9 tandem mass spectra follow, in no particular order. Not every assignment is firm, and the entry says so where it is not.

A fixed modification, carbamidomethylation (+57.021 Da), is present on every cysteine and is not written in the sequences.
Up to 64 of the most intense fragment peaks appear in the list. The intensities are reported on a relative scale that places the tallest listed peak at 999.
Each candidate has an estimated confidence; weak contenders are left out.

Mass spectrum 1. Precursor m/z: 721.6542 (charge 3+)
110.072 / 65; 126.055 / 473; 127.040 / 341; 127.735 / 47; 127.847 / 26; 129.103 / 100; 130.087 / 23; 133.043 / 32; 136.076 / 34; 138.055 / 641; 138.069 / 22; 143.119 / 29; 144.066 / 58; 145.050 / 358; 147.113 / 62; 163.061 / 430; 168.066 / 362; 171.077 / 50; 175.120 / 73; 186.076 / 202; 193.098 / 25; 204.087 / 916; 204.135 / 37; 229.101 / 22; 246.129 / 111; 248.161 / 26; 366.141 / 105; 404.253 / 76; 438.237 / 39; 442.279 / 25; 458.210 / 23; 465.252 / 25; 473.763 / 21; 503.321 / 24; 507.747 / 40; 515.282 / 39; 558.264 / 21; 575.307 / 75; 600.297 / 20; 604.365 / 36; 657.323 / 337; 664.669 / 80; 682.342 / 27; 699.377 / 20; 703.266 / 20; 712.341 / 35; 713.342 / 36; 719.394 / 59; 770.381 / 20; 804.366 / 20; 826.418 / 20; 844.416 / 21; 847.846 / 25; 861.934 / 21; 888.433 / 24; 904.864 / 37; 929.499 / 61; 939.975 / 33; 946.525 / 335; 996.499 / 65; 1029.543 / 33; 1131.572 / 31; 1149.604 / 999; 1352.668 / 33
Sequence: LN[+1216.4229]DTVGVTK
Estimated probability: 90%
Assigned peaks:
110.072 / 65 (none); 126.055 / 473 (none); 127.040 / 341 (none); 127.735 / 47 (none); 127.847 / 26 (none); 129.103 / 100 (y1-H2O+); 130.087 / 23 (y1-NH3+); 133.043 / 32 (none); 136.076 / 34 (none); 138.055 / 641 (ox HexNAc fragment); 138.069 / 22 (none); 143.119 / 29 (none); 144.066 / 58 (ox HexNAc fragment); 145.050 / 358 (none); 147.113 / 62 (y1+); 163.061 / 430 (none); 168.066 / 362 (ox HexNAc-2H2O); 171.077 / 50 (none); 175.120 / 73 (none); 186.076 / 202 (ox HexNAc-H2O); 193.098 / 25 (none); 204.087 / 916 (ox HexNAc); 204.135 / 37 (none); 229.101 / 22 (none); 246.129 / 111 (none); 248.161 / 26 (y2+); 366.141 / 105 (ox HexHexNAc); 404.253 / 76 (y4+); 438.237 / 39 (none); 442.279 / 25 (none); 458.210 / 23 (none); 465.252 / 25 (none); 473.763 / 21 (Y0++); 503.321 / 24 (y5+); 507.747 / 40 (none); 515.282 / 39 (none); 558.264 / 21 (none); 575.307 / 75 (Y1++); 600.297 / 20 (b6+); 604.365 / 36 (y6+); 657.323 / 337 (none); 664.669 / 80 (none); 682.342 / 27 (b7-NH3+); 699.377 / 20 (b7+); 703.266 / 20 (none); 712.341 / 35 (none); 713.342 / 36 (none); 719.394 / 59 (y7+); 770.381 / 20 (none); 804.366 / 20 (none); 826.418 / 20 (none); 844.416 / 21 (none); 847.846 / 25 (none); 861.934 / 21 (none); 888.433 / 24 (none); 904.864 / 37 (none); 929.499 / 61 (none); 939.975 / 33 (none); 946.525 / 335 (Y0+); 996.499 / 65 (none); 1029.543 / 33 (none); 1131.572 / 31 (none); 1149.604 / 999 (Y1+); 1352.668 / 33 (Y2+)

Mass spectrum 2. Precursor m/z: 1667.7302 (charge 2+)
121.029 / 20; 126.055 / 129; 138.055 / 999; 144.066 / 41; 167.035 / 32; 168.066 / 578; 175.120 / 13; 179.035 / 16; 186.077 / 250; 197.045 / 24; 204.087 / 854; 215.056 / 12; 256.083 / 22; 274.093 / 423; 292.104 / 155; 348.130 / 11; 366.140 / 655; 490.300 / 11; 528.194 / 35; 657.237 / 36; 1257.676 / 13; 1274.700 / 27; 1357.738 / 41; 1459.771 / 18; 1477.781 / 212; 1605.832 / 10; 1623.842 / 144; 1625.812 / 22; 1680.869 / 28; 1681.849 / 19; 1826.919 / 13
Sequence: EVIDTN[+2059.7349]LTTLR
Estimated probability: 90%
Assigned peaks:
121.029 / 20 (none); 126.055 / 129 (none); 138.055 / 999 (ox HexNAc fragment); 144.066 / 41 (ox HexNAc fragment); 167.035 / 32 (none); 168.066 / 578 (ox HexNAc-2H2O); 175.120 / 13 (y1+); 179.035 / 16 (none); 186.077 / 250 (ox HexNAc-H2O); 197.045 / 24 (none); 204.087 / 854 (ox HexNAc); 215.056 / 12 (none); 256.083 / 22 (none); 274.093 / 423 (ox NeuAc-H2O); 292.104 / 155 (ox NeuAc); 348.130 / 11 (none); 366.140 / 655 (ox HexHexNAc); 490.300 / 11 (y4+); 528.194 / 35 (ox Hex2HexNAc); 657.237 / 36 (ox HexHexNAcNeuAc); 1257.676 / 13 (none); 1274.700 / 27 (Y0+); 1357.738 / 41 (none); 1459.771 / 18 (none); 1477.781 / 212 (Y1+); 1605.832 / 10 (none); 1623.842 / 144 (Y1+Fuc+); 1625.812 / 22 (none); 1680.869 / 28 (Y2+); 1681.849 / 19 (none); 1826.919 / 13 (Y2+Fuc+)

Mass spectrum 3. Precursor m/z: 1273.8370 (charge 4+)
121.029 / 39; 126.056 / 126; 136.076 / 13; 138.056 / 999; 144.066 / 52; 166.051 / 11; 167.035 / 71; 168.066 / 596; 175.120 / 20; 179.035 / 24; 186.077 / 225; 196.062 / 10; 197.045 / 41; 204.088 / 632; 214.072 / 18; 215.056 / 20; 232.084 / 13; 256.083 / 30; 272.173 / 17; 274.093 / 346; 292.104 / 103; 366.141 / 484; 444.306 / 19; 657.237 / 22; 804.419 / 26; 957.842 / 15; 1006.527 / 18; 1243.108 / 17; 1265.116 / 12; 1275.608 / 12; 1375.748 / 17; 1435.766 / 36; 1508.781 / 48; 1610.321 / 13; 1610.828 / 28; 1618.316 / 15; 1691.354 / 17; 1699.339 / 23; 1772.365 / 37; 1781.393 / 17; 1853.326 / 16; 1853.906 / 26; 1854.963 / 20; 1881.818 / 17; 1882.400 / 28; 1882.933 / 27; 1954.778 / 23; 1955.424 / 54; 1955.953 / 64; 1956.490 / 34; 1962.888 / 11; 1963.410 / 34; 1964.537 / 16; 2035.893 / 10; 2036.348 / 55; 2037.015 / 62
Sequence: no peptide assigned

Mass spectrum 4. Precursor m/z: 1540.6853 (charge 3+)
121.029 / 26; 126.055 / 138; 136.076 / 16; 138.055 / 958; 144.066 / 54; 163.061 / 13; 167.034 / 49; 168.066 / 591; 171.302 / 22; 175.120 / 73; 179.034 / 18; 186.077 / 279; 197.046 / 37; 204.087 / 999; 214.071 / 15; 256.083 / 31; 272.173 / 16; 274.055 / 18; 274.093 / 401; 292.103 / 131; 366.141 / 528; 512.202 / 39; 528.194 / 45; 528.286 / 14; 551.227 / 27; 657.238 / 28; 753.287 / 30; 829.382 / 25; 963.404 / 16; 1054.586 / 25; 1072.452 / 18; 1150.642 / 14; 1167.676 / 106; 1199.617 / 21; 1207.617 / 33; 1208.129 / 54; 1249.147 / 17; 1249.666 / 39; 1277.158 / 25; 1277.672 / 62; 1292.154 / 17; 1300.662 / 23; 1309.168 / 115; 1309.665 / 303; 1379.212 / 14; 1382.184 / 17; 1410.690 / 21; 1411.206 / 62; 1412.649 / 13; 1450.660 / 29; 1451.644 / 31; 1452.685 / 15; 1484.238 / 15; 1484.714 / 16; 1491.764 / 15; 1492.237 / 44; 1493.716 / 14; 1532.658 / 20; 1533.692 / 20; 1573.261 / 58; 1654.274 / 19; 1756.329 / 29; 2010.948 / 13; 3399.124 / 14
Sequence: KIESINQQLLPLGNISDNM[+15.9949]DR carrying about 2206 Da of N-glycan of unsettled composition
Estimated probability: 90%
Assigned peaks:
121.029 / 26 (none); 126.055 / 138 (none); 136.076 / 16 (none); 138.055 / 958 (ox HexNAc fragment); 144.066 / 54 (ox HexNAc fragment); 163.061 / 13 (none); 167.034 / 49 (none); 168.066 / 591 (ox HexNAc-2H2O); 171.302 / 22 (none); 175.120 / 73 (y1+); 179.034 / 18 (none); 186.077 / 279 (ox HexNAc-H2O); 197.046 / 37 (none); 204.087 / 999 (ox HexNAc); 214.071 / 15 (none); 256.083 / 31 (none); 272.173 / 16 (none); 274.055 / 18 (none); 274.093 / 401 (ox NeuAc-H2O); 292.103 / 131 (ox NeuAc); 366.141 / 528 (ox HexHexNAc); 512.202 / 39 (ox HexHexNAcFuc); 528.194 / 45 (ox Hex2HexNAc); 528.286 / 14 (none); 551.227 / 27 (y4+); 657.238 / 28 (ox HexHexNAcNeuAc); 753.287 / 30 (y6+); 829.382 / 25 (none); 963.404 / 16 (none); 1054.586 / 25 (b9+); 1072.452 / 18 (none); 1150.642 / 14 (b10-NH3+); 1167.676 / 106 (b10+); 1199.617 / 21 (none); 1207.617 / 33 (Y0++); 1208.129 / 54 (Y0++ M+1); 1249.147 / 17 (none); 1249.666 / 39 (none); 1277.158 / 25 (none); 1277.672 / 62 (none); 1292.154 / 17 (none); 1300.662 / 23 (none); 1309.168 / 115 (Y1++); 1309.665 / 303 (Y1++ M+1); 1379.212 / 14 (none); 1382.184 / 17 (Y1+Fuc++); 1410.690 / 21 (Y2++); 1411.206 / 62 (none); 1412.649 / 13 (none); 1450.660 / 29 (none); 1451.644 / 31 (none); 1452.685 / 15 (none); 1484.238 / 15 (none); 1484.714 / 16 (none); 1491.764 / 15 (none); 1492.237 / 44 (none); 1493.716 / 14 (none); 1532.658 / 20 (none); 1533.692 / 20 (none); 1573.261 / 58 (none); 1654.274 / 19 (none); 1756.329 / 29 (none); 2010.948 / 13 (none); 3399.124 / 14 (none)

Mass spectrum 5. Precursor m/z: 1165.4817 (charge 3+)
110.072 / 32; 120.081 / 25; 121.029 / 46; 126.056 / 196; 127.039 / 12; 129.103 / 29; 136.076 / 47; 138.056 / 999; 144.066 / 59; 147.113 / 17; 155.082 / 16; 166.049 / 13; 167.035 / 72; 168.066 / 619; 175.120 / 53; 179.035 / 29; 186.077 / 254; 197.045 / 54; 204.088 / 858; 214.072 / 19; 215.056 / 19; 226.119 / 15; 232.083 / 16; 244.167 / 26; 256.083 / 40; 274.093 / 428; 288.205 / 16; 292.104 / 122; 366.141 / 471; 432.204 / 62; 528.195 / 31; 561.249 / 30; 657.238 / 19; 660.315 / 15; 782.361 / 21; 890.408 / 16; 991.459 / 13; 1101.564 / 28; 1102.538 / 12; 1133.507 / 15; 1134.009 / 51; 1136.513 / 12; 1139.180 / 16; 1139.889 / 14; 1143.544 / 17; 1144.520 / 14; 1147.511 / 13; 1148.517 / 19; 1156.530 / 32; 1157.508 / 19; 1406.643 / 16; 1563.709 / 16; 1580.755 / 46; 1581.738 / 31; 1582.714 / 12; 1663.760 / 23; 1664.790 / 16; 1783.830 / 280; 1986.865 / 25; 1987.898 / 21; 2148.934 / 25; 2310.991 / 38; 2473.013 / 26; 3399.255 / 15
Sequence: TFNLN[+1913.6770]TTEVEPCR
Estimated probability: 90%
Assigned peaks:
110.072 / 32 (none); 120.081 / 25 (immonium F); 121.029 / 46 (none); 126.056 / 196 (none); 127.039 / 12 (none); 129.103 / 29 (none); 136.076 / 47 (none); 138.056 / 999 (ox HexNAc fragment); 144.066 / 59 (ox HexNAc fragment); 147.113 / 17 (none); 155.082 / 16 (none); 166.049 / 13 (none); 167.035 / 72 (none); 168.066 / 619 (ox HexNAc-2H2O); 175.120 / 53 (y1+); 179.035 / 29 (none); 186.077 / 254 (ox HexNAc-H2O); 197.045 / 54 (none); 204.088 / 858 (ox HexNAc); 214.072 / 19 (none); 215.056 / 19 (none); 226.119 / 15 (none); 232.083 / 16 (none); 244.167 / 26 (none); 256.083 / 40 (none); 274.093 / 428 (ox NeuAc-H2O); 288.205 / 16 (none); 292.104 / 122 (ox NeuAc); 366.141 / 471 (ox HexHexNAc); 432.204 / 62 (y3+); 528.195 / 31 (ox Hex2HexNAc); 561.249 / 30 (y4+); 657.238 / 19 (ox HexHexNAcNeuAc); 660.315 / 15 (y5+); 782.361 / 21 (none); 890.408 / 16 (y7+); 991.459 / 13 (y8+); 1101.564 / 28 (none); 1102.538 / 12 (none); 1133.507 / 15 (none); 1134.009 / 51 (none); 1136.513 / 12 (none); 1139.180 / 16 (none); 1139.889 / 14 (none); 1143.544 / 17 (none); 1144.520 / 14 (none); 1147.511 / 13 (none); 1148.517 / 19 (none); 1156.530 / 32 (none); 1157.508 / 19 (none); 1406.643 / 16 (b12+); 1563.709 / 16 (none); 1580.755 / 46 (Y0+); 1581.738 / 31 (none); 1582.714 / 12 (none); 1663.760 / 23 (none); 1664.790 / 16 (none); 1783.830 / 280 (Y1+); 1986.865 / 25 (none); 1987.898 / 21 (none); 2148.934 / 25 (Y3+); 2310.991 / 38 (Y4+); 2473.013 / 26 (none); 3399.255 / 15 (none)

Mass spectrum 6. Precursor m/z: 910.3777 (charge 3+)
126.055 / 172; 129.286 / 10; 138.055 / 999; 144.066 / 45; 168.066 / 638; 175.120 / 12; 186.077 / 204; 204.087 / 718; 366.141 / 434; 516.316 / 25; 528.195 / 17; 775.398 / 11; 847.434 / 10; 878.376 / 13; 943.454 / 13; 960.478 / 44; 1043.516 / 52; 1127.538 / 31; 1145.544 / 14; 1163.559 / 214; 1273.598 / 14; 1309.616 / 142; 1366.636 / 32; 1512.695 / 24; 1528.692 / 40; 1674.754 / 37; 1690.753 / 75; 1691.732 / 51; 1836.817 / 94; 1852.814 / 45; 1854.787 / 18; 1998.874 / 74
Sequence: N[+1768.6395]ASGDELVR
Estimated probability: 90%
Assigned peaks:
126.055 / 172 (none); 129.286 / 10 (none); 138.055 / 999 (ox HexNAc fragment); 144.066 / 45 (ox HexNAc fragment); 168.066 / 638 (ox HexNAc-2H2O); 175.120 / 12 (y1+); 186.077 / 204 (ox HexNAc-H2O); 204.087 / 718 (ox HexNAc); 366.141 / 434 (ox HexHexNAc); 516.316 / 25 (y4+); 528.195 / 17 (ox Hex2HexNAc); 775.398 / 11 (y7+); 847.434 / 10 (none); 878.376 / 13 (none); 943.454 / 13 (none); 960.478 / 44 (Y0+); 1043.516 / 52 (none); 1127.538 / 31 (none); 1145.544 / 14 (none); 1163.559 / 214 (Y1+); 1273.598 / 14 (none); 1309.616 / 142 (Y1+Fuc+); 1366.636 / 32 (Y2+); 1512.695 / 24 (Y2+Fuc+); 1528.692 / 40 (Y3+); 1674.754 / 37 (none); 1690.753 / 75 (Y4+); 1691.732 / 51 (none); 1836.817 / 94 (none); 1852.814 / 45 (Y5+); 1854.787 / 18 (none); 1998.874 / 74 (none)

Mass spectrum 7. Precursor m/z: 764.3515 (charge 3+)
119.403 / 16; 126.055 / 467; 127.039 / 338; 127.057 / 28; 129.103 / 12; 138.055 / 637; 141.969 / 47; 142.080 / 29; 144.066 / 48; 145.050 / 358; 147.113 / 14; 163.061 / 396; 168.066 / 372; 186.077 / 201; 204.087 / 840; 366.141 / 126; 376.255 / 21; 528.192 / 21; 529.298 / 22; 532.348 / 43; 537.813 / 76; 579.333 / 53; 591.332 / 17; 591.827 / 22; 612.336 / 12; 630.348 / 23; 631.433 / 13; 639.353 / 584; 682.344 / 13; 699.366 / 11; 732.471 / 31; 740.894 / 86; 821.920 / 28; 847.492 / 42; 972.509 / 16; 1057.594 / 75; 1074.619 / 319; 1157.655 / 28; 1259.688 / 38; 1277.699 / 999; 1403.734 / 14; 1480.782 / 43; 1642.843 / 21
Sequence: LN[+1216.4229]DTVGVTKK
Estimated probability: 90%
Assigned peaks:
119.403 / 16 (none); 126.055 / 467 (none); 127.039 / 338 (none); 127.057 / 28 (none); 129.103 / 12 (y1-H2O+); 138.055 / 637 (ox HexNAc fragment); 141.969 / 47 (none); 142.080 / 29 (none); 144.066 / 48 (ox HexNAc fragment); 145.050 / 358 (none); 147.113 / 14 (y1+); 163.061 / 396 (none); 168.066 / 372 (ox HexNAc-2H2O); 186.077 / 201 (ox HexNAc-H2O); 204.087 / 840 (ox HexNAc); 366.141 / 126 (ox HexHexNAc); 376.255 / 21 (y3+); 528.192 / 21 (ox Hex2HexNAc); 529.298 / 22 (none); 532.348 / 43 (y5+); 537.813 / 76 (Y0++); 579.333 / 53 (none); 591.332 / 17 (none); 591.827 / 22 (none); 612.336 / 12 (none); 630.348 / 23 (none); 631.433 / 13 (none); 639.353 / 584 (Y1++); 682.344 / 13 (b7-NH3+); 699.366 / 11 (b7+); 732.471 / 31 (y7+); 740.894 / 86 (Y2++); 821.920 / 28 (Y3++); 847.492 / 42 (y8+); 972.509 / 16 (none); 1057.594 / 75 (none); 1074.619 / 319 (Y0+); 1157.655 / 28 (none); 1259.688 / 38 (none); 1277.699 / 999 (Y1+); 1403.734 / 14 (none); 1480.782 / 43 (Y2+); 1642.843 / 21 (Y3+)

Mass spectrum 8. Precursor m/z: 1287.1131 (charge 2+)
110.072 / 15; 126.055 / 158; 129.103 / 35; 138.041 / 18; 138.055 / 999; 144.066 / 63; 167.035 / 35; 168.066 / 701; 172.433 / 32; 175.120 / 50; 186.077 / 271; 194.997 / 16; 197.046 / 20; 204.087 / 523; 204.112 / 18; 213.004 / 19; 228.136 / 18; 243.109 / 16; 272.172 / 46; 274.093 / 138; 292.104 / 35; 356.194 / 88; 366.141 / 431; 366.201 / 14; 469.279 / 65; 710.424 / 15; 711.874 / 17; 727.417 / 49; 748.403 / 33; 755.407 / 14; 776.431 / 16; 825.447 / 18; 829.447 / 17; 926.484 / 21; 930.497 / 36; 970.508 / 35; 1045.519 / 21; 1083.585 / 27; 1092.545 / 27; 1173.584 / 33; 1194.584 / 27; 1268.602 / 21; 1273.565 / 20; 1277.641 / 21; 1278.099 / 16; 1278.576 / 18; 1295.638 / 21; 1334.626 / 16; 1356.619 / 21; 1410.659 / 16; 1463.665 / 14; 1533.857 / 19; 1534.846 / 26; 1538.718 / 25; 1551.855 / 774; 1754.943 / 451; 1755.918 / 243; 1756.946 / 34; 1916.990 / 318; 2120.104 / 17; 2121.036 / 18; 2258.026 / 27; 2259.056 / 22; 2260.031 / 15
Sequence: INQLLQDTPVASPR plus O-linked sugar of composition HexNAc2Hex2NeuAc1 (+1021.360 Da), site not determined
Estimated probability: 90%
Assigned peaks:
110.072 / 15 (none); 126.055 / 158 (none); 129.103 / 35 (none); 138.041 / 18 (none); 138.055 / 999 (ox HexNAc fragment); 144.066 / 63 (ox HexNAc fragment); 167.035 / 35 (none); 168.066 / 701 (ox HexNAc-2H2O); 172.433 / 32 (none); 175.120 / 50 (y1+); 186.077 / 271 (ox HexNAc-H2O); 194.997 / 16 (none); 197.046 / 20 (none); 204.087 / 523 (ox HexNAc); 204.112 / 18 (none); 213.004 / 19 (none); 228.136 / 18 (b2+); 243.109 / 16 (int NQ); 272.172 / 46 (y2+); 274.093 / 138 (ox NeuAc-H2O); 292.104 / 35 (ox NeuAc); 356.194 / 88 (b3+); 366.141 / 431 (ox HexHexNAc); 366.201 / 14 (none); 469.279 / 65 (b4+); 710.424 / 15 (b6+); 711.874 / 17 (none); 727.417 / 49 (y7+); 748.403 / 33 (none); 755.407 / 14 (none); 776.431 / 16 (Y0++); 825.447 / 18 (b7+); 829.447 / 17 (none); 926.484 / 21 (b8+); 930.497 / 36 (none); 970.508 / 35 (y9+); 1045.519 / 21 (none); 1083.585 / 27 (y10+); 1092.545 / 27 (none); 1173.584 / 33 (none); 1194.584 / 27 (none); 1268.602 / 21 (none); 1273.565 / 20 (none); 1277.641 / 21 (none); 1278.099 / 16 (none); 1278.576 / 18 (none); 1295.638 / 21 (none); 1334.626 / 16 (none); 1356.619 / 21 (none); 1410.659 / 16 (none); 1463.665 / 14 (none); 1533.857 / 19 (none); 1534.846 / 26 (none); 1538.718 / 25 (none); 1551.855 / 774 (Y0+); 1754.943 / 451 (Y1+); 1755.918 / 243 (none); 1756.946 / 34 (none); 1916.990 / 318 (none); 2120.104 / 17 (none); 2121.036 / 18 (none); 2258.026 / 27 (none); 2259.056 / 22 (none); 2260.031 / 15 (none)

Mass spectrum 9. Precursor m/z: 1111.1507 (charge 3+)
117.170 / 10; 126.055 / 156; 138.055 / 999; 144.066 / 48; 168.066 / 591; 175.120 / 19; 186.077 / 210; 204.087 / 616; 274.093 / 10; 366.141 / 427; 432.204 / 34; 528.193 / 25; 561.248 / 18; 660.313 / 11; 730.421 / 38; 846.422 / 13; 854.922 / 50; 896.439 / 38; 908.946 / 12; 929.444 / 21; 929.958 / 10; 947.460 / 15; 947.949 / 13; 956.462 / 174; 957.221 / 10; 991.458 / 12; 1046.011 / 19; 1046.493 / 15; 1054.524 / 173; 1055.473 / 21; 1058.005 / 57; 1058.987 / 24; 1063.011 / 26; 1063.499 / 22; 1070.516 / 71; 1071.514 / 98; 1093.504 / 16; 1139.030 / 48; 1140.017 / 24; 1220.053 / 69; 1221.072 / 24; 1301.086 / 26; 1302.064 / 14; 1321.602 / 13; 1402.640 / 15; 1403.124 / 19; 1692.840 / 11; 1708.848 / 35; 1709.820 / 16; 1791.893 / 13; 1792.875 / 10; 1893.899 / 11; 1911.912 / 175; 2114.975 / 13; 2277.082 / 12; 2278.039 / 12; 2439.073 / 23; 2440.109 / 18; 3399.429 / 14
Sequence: KTFNLNTTEVEPCR plus an N-glycan near 1623 Da; its composition is open
Estimated probability: 90%
Assigned peaks:
117.170 / 10 (none); 126.055 / 156 (none); 138.055 / 999 (ox HexNAc fragment); 144.066 / 48 (ox HexNAc fragment); 168.066 / 591 (ox HexNAc-2H2O); 175.120 / 19 (y1+); 186.077 / 210 (ox HexNAc-H2O); 204.087 / 616 (ox HexNAc); 274.093 / 10 (none); 366.141 / 427 (ox HexHexNAc); 432.204 / 34 (y3+); 528.193 / 25 (ox Hex2HexNAc); 561.248 / 18 (y4+); 660.313 / 11 (y5+); 730.421 / 38 (none); 846.422 / 13 (none); 854.922 / 50 (Y0++); 896.439 / 38 (none); 908.946 / 12 (none); 929.444 / 21 (none); 929.958 / 10 (none); 947.460 / 15 (none); 947.949 / 13 (none); 956.462 / 174 (Y1++); 957.221 / 10 (none); 991.458 / 12 (y8+); 1046.011 / 19 (none); 1046.493 / 15 (none); 1054.524 / 173 (none); 1055.473 / 21 (none); 1058.005 / 57 (Y2++); 1058.987 / 24 (none); 1063.011 / 26 (none); 1063.499 / 22 (none); 1070.516 / 71 (none); 1071.514 / 98 (none); 1093.504 / 16 (none); 1139.030 / 48 (Y3++); 1140.017 / 24 (none); 1220.053 / 69 (Y4++); 1221.072 / 24 (none); 1301.086 / 26 (Y5++); 1302.064 / 14 (none); 1321.602 / 13 (none); 1402.640 / 15 (none); 1403.124 / 19 (none); 1692.840 / 11 (none); 1708.848 / 35 (Y0+); 1709.820 / 16 (none); 1791.893 / 13 (none); 1792.875 / 10 (none); 1893.899 / 11 (none); 1911.912 / 175 (Y1+); 2114.975 / 13 (none); 2277.082 / 12 (none); 2278.039 / 12 (none); 2439.073 / 23 (none); 2440.109 / 18 (none); 3399.429 / 14 (none)

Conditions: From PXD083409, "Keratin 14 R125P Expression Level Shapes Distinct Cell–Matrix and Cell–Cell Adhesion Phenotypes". Species sampled: Homo sapiens. Recorded for this sample: material: integrin adhesion complexes from keratinocytes; time: 72 h culture; extract: DTBP-crosslinked integrin adhesion complex isolation, in-gel trypsin digestion. Digestion protease: trypsin. Spectra were acquired on Q Exactive HF.